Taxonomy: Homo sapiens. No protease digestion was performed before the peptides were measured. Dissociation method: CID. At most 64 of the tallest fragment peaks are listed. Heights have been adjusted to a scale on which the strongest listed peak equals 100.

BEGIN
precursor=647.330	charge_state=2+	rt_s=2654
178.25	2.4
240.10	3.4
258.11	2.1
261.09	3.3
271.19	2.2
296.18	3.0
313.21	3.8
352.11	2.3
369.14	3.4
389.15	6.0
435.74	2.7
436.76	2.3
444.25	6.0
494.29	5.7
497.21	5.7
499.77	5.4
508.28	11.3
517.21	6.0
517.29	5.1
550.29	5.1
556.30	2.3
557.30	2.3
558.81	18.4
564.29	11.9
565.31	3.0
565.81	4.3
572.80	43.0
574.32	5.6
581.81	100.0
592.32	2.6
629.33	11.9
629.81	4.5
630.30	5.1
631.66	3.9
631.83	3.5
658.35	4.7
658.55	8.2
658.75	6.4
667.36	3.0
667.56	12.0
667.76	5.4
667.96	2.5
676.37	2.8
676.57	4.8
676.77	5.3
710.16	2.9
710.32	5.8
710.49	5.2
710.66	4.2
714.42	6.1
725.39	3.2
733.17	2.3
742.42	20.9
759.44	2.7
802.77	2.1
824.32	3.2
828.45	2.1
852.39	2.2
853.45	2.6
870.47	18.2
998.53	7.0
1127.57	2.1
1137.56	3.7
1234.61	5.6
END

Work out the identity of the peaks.
y_2-H2O 261.09, b_2-NH3 296.18, b_2 313.21, y_3-H2O 389.15, b_6-NH3++ 435.74, b_6++ 444.25, b_7-NH3++ 499.77, b_7++ 508.28, y_4-H2O 517.21, b_8-NH3++ 564.29, b_8++ 572.80, b_4-NH3 629.33, b_5-NH3 742.42, b_5 759.44, b_6-NH3 870.47, b_7-NH3 998.53, b_8-NH3 1127.57, y_8 1137.56

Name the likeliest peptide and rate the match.
  RRWFIQQEM: very strong

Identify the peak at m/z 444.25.
That's b_6++ at m/z 444.25, in other words the first 6 residues (RRWFIQ), charge 2+.